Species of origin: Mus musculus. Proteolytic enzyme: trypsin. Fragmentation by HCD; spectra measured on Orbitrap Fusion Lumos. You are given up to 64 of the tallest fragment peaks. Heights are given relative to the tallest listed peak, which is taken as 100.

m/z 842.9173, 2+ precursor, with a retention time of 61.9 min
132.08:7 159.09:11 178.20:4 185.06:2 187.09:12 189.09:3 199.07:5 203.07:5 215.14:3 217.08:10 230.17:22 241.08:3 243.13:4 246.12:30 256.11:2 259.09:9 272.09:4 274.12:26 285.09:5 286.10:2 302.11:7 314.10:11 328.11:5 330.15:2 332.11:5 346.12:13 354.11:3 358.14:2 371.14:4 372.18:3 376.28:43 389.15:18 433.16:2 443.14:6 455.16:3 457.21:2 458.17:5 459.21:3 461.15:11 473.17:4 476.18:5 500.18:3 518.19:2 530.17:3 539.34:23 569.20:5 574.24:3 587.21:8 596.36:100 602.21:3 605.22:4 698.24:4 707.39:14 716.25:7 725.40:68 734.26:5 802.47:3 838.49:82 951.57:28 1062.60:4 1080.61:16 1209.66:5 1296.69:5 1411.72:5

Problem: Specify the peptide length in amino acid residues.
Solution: Number of residues: 12.

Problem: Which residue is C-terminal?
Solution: Lysine, K.

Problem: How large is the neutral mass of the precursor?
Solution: Applying (m/z − 1.00728) × 2 yields 1683.820 Da.

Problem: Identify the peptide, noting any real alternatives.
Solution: SWDSEEILEGYK[TMT6plex]
Confidence in the match: 99%
Other contenders: none in contention

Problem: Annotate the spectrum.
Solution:
- 159.09: imm W
- 185.06: int. DS-H2O
- 189.09: int. SE-CO
- 199.07: int. SE-H2O
- 203.07: int. DS
- 215.14: int. EI-CO
- 217.08: int. SE
- 230.17: whole tag
- 241.08: int. EE-H2O
- 243.13: int. EI
- 246.12: a2
- 256.11: b2-H2O
- 259.09: int. EE
- 274.12: b2
- 302.11: int. WD
- 314.10: int. DSE-H2O
- 328.11: int. SEE-H2O
- 332.11: int. DSE
- 346.12: int. SEE
- 371.14: b3-H2O
- 372.18: int. EEI
- 376.28: y1
- 389.15: b3
- 458.17: b4-H2O
- 459.21: int. SEEI
- 461.15: int. DSEE
- 476.18: b4
- 518.19: int. WDSE
- 539.34: y2
- 587.21: b5-H2O
- 596.36: y3
- 605.22: b5
- 707.39: y4-H2O
- 716.25: b6-H2O
- 725.40: y4
- 734.26: b6
- 838.49: y5
- 951.57: y6
- 1062.60: y7-H2O
- 1080.61: y7
- 1209.66: y8
- 1296.69: y9
- 1411.72: y10

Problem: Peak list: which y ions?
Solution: y1, y2, y3, y4, y5, y6, y7, y8, y9 and y10.

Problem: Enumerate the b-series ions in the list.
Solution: b2, b3, b4, b5 and b6.